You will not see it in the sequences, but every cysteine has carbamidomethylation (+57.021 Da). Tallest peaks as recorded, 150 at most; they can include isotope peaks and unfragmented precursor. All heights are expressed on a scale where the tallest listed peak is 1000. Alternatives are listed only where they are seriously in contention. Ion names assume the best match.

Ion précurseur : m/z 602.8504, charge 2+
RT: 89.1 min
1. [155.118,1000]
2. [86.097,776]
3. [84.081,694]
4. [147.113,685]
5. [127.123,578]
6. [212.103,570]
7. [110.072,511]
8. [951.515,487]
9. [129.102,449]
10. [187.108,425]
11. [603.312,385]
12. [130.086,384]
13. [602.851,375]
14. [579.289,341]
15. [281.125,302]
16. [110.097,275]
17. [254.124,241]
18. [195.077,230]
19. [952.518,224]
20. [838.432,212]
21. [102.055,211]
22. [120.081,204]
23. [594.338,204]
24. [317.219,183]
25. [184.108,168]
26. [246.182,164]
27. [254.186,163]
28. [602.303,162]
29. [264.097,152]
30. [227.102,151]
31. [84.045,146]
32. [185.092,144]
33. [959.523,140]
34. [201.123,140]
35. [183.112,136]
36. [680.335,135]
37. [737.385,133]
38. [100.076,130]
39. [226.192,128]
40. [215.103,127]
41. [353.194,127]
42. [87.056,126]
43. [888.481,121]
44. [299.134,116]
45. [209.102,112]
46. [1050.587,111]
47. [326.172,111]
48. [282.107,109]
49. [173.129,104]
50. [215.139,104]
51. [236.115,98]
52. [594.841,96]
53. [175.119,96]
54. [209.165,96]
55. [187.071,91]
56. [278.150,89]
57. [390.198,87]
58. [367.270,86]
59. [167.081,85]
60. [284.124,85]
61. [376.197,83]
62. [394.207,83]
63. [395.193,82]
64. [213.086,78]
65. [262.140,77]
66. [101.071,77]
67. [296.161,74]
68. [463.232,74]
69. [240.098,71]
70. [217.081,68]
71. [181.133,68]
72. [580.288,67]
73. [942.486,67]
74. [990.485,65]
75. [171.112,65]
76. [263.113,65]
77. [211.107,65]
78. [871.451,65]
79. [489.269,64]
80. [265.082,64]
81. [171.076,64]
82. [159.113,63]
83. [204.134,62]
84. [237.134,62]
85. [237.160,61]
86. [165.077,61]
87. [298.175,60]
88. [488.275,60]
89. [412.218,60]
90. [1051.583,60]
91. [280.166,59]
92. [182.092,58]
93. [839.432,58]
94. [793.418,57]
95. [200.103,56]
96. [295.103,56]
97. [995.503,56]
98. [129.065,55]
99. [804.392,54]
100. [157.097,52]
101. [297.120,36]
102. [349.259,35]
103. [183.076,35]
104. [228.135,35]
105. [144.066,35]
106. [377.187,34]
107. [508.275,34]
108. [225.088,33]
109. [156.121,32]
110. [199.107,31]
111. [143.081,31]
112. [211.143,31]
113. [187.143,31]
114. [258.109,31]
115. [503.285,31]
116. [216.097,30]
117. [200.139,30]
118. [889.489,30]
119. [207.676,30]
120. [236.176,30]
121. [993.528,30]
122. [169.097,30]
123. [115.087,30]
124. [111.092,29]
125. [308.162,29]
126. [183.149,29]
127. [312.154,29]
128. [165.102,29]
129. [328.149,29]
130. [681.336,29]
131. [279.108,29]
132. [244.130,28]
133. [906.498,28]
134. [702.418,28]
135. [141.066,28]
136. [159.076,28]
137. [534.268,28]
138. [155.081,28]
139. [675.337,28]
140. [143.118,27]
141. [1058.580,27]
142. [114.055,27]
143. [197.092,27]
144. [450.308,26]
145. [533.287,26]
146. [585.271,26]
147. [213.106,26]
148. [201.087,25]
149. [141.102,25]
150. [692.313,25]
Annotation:
b1 155.118
imm. L/I 86.097
imm. K-NH3 84.081
y1 147.113
a1 127.123
y9 951.515
y1-H2O 129.102
y1-NH3 130.086
prec++ 602.851
y9 iso1 952.518
y8 838.432
imm. E 102.055
imm. F 120.081
prec-NH3++ 594.338
y3 317.219
y2 246.182
b2 254.186
imm. E-H2O 84.045
b9 959.523
y7 737.385
a2 226.192
b8 888.481
y10 1050.587
prec-NH3++ iso1 594.841
b3 367.270
internal-GEA-H2O 240.098
b9-NH3 942.486
b8-NH3 871.451
b2-NH3 237.160
y10 iso1 1051.583
y8 iso1 839.432
b3-H2O 349.259
b1 iso1 156.121
internal-GEA 258.109
y5 503.285
b8 iso1 889.489
b2-H2O 236.176
b6 702.418
b10 1058.580
b4-H2O 450.308
Plausible peptides:
1. (+26)-KVLTSFGEAVK: fairly confident
Theoretical neutral mass: 1203.6863 Da; Bond coverage: 8 of 10; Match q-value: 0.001

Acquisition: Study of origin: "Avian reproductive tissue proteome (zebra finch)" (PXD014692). Sample species: Taeniopygia guttata. The study characterises the germline-restricted chromosome (GRC) of the zebra finch and tests whether GRC-linked gene paralogs are translated. Testes from seven males and ovaries from two females were analysed by gel-fractionated shotgun proteomics, searching for peptides specific to GRC-linked versus autosomal paralogs. Experimental condition: run type: fraction series; extract: RIPA buffer protein extract, SDS-PAGE in-gel tryptic digest. The enzyme used for digestion was trypsin. Mass spectrometer: Q Exactive. Fragmentation method: HCD.